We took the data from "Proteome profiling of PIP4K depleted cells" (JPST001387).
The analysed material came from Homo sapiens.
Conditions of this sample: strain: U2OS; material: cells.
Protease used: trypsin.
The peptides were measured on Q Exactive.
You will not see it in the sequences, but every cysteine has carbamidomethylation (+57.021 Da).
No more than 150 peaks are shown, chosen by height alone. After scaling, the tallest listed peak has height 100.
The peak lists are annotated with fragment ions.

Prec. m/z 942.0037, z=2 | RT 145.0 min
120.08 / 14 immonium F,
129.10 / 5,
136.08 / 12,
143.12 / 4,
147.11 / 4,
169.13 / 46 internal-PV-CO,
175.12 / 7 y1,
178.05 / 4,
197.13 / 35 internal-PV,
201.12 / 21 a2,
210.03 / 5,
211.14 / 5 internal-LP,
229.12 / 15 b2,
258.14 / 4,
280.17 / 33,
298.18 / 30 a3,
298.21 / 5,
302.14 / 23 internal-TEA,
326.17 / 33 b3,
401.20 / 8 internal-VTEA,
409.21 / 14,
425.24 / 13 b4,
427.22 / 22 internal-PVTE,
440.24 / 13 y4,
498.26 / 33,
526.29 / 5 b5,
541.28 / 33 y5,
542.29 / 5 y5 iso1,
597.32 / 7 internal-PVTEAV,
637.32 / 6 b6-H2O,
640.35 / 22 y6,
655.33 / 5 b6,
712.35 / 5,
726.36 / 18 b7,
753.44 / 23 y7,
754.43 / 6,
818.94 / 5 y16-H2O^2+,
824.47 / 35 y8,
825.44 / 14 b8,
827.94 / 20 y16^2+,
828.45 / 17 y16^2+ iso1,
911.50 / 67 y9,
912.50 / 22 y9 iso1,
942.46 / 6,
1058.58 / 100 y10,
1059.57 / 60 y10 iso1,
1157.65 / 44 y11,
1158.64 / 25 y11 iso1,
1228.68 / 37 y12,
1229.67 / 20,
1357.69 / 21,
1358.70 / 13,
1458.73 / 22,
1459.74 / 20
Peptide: DLPVTEAVFSALVTGHAR (very high)
Backbone bonds with an ion: 14 of 17
Protein match: Leucine-rich PPR motif-containing protein, mitochondrial (LRPPRC, P42704)
Protein positions: 227-244
Measured neutral mass: 1881.993 Da
Order taken from the database: D1-L2, G15-A17